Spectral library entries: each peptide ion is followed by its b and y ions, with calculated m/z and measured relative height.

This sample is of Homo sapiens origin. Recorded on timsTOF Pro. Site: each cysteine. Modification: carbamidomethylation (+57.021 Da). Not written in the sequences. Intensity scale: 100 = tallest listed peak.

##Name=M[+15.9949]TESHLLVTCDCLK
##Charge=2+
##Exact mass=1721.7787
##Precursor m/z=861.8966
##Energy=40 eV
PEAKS
249.090 [68] (b2)
260.197 [35] (y2)
378.133 [59] (b3)
420.228 [74] (y3)
465.165 [88] (b4)
535.254 [31] (y4)
602.224 [100] (b5)
695.285 [48] (y5)
715.308 [22] (b6)
796.333 [79] (y6)
828.392 [58] (b7)
895.401 [76] (y7)
927.460 [35] (b8)
1008.485 [36] (y8)
1121.569 [45] (y9)
1258.628 [46] (y10)
1303.566 [26] (b11)

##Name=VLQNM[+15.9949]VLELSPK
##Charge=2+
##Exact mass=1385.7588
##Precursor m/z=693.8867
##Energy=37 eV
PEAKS
244.166 [49] (y2)
331.198 [75] (y3)
444.282 [82] (y4)
573.324 [34] (y5)
602.297 [75] (b5)
686.408 [78] (y6)
701.365 [76] (b6)
785.477 [70] (y7)
932.512 [100] (y8)
943.492 [30] (b8)
1046.555 [82] (y9)
1174.614 [55] (y10)

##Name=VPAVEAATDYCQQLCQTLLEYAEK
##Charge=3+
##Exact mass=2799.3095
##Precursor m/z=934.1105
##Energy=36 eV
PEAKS
268.166 [40] (b3)
276.155 [53] (y2)
347.193 [84] (y3)
496.277 [44] (b5)
510.256 [94] (y4)
567.314 [62] (b6)
627.805 [58] (y10^2)
638.351 [74] (b7)
639.298 [100] (y5)
684.347 [60] (y11^2)
739.398 [45] (b8)
748.377 [62] (y12^2)
752.383 [37] (y6)
812.406 [50] (y13^2)
854.425 [48] (b9)
865.467 [38] (y7)
892.421 [31] (y14^2)
966.514 [42] (y8)
1017.489 [57] (b10)
1081.990 [39] (y17^2)
1094.573 [39] (y9)
1117.509 [92] (y18^2)
1177.519 [61] (b11)
1254.604 [53] (y10)
1305.578 [41] (b12)
1367.688 [23] (y11)
1546.721 [21] (b14)

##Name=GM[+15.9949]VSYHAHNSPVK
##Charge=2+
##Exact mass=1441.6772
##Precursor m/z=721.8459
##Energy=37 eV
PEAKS
304.133 [28] (b3)
343.234 [83] (y3)
681.368 [55] (y6)
691.287 [100] (b6)
752.405 [92] (y7)

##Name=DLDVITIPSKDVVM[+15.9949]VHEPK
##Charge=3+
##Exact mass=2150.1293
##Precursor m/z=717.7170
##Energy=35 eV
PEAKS
229.118 [31] (b2)
344.145 [77] (b3)
373.208 [58] (y3)
428.223 [60] (y7^2)
443.214 [27] (b4)
510.267 [46] (y4)
556.298 [21] (b5)
642.834 [71] (y11^2)
657.345 [21] (b6)
691.361 [53] (y12^2)
747.903 [81] (y13^2)
756.371 [11] (y6)
798.427 [100] (y14^2)
855.439 [21] (y7)
904.503 [58] (y16^2)
1381.714 [23] (y12)

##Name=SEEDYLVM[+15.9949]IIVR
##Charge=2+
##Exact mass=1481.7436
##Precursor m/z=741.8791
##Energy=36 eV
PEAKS
217.082 [47] (b2)
274.187 [34] (y2)
346.124 [29] (b3)
387.271 [39] (y3)
461.151 [100] (b4)
500.355 [52] (y4)
624.215 [37] (b5)
647.391 [67] (y5)
737.299 [24] (b6)
746.459 [87] (y6)
836.367 [19] (b7)
859.543 [34] (y7)
983.403 [5] (b8)
1022.607 [25] (y8)
1137.634 [12] (y9)
1266.676 [6] (y10)

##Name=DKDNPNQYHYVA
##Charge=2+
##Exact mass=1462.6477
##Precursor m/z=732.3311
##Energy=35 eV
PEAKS
352.187 [57] (y3)
359.156 [100] (b3)
473.199 [81] (b4)
489.246 [49] (y4)
570.252 [37] (b5)
652.309 [51] (y5)
780.367 [50] (y6)
812.353 [32] (b7)
894.410 [96] (y7)
975.417 [40] (b8)
991.463 [90] (y8)
1105.506 [44] (y9)
1112.476 [81] (b9)
1220.533 [87] (y10)